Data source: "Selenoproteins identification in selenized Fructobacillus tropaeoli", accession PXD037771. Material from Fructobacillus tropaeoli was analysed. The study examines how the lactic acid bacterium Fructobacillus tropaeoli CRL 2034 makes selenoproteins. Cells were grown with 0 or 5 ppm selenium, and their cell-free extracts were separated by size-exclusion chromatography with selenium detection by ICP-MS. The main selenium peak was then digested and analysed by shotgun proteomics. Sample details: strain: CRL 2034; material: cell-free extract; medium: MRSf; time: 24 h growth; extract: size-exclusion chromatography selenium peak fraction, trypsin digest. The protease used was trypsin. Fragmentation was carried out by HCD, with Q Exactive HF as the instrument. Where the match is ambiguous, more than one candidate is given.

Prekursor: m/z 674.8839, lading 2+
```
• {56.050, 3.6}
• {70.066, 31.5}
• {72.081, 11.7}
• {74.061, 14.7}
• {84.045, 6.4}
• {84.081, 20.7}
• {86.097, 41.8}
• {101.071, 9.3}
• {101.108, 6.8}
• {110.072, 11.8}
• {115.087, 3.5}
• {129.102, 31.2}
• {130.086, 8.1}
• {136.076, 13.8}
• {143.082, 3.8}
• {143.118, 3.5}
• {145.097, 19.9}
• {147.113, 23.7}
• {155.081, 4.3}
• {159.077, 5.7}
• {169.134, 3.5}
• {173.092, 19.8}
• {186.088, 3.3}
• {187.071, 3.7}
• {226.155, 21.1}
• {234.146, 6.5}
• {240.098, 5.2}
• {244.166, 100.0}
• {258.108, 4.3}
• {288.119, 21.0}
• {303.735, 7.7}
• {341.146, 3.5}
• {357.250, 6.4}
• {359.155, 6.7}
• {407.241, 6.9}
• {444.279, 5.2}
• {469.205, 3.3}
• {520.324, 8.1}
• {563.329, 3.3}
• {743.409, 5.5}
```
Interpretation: TADAAGVHGVIIPK (high, 90%)
PTMs: none
Elemental formula: C60H101N17O18
Explained intensity: 84%
Backbone bonds with an ion: 6 of 13
Protein match: rRNA methylase (FTRO_0070710, A0A3F3H4F4)
Position in protein: 120-133
Organism: Fructobacillus tropaeoli
Measured neutral mass: 1347.753 Da
What each peak is:
  70.07 immonium P
  72.08 immonium V
  74.06 a1
  84.08 immonium K-NH3
  86.10 immonium L/I
  101.11 immonium K
  110.07 immonium H
  115.09 internal AA-CO
  129.10 y1-H2O
  130.09 y1-NH3
  143.08 internal AA
  145.10 a2
  147.11 y1
  155.08 b2-H2O
  159.08 internal AD-CO
  173.09 b2
  187.07 internal AD
  226.16 y2-H2O
  244.17 y2
  258.11 internal ADA
  288.12 b3
  341.15 b4-H2O
  357.25 y3
  359.16 b4
  407.24 internal HGVI
  469.21 b6-H2O